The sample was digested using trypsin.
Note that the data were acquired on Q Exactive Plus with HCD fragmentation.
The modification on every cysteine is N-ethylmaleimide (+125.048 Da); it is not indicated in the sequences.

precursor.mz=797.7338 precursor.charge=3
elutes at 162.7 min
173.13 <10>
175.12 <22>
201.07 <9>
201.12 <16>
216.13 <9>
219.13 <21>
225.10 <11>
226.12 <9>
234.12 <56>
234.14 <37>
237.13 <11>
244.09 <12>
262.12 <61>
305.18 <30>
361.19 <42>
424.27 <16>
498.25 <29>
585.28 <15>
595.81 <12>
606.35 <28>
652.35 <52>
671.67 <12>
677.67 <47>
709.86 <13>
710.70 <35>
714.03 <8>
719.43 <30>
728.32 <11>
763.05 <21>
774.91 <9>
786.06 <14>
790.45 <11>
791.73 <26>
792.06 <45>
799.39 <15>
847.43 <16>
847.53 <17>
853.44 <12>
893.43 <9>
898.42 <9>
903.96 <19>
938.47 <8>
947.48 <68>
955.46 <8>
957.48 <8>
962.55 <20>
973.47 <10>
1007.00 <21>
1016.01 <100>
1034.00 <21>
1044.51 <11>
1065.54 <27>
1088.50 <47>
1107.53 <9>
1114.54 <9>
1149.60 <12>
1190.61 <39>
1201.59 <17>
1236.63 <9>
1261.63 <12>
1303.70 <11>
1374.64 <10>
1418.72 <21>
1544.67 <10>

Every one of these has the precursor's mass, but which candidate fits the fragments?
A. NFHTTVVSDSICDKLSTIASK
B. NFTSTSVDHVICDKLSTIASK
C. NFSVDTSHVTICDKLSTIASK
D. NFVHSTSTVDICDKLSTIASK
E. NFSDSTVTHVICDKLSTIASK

Answer D: NFVHSTSTVDICDKLSTIASK.

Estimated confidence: 99%
Labelled peaks: y2 = 234.14 | y3 = 305.18 | y6 = 606.35 | y7 = 719.43 | y8 = 847.53 | y8²⁺ = 424.27 | y9 = 962.55 | y10 = 1190.61 | y10²⁺ = 595.81 | y11 = 1303.70 | y11²⁺ = 652.35 | y12 = 1418.72 | y12²⁺ = 709.86 | y15²⁺ = 853.44 | y16²⁺ = 903.96 | y17²⁺ = 947.48 | y18²⁺ = 1016.01 | y18³⁺ = 677.67 | y19²⁺ = 1065.54 | y19³⁺ = 710.70 | b2 = 262.12 | b3 = 361.19 | b4 = 498.25 | b5 = 585.28 | b9 = 973.47 | b10 = 1088.50 | b11 = 1201.59 | b13 = 1544.67 | b15²⁺ = 893.43 | y2-H2O = 216.13 | y4-NH3²⁺ = 201.12 | y17-H2O²⁺ = 938.47 | y18-H2O²⁺ = 1007.00 | b9-H2O = 955.46 | b20-NH3²⁺ = 1114.54 | a2 = 234.12 | precursor-H2O³⁺ = 791.73 | precursor-NH3³⁺ = 792.06 | internal HS = 225.10 | internal VH = 237.13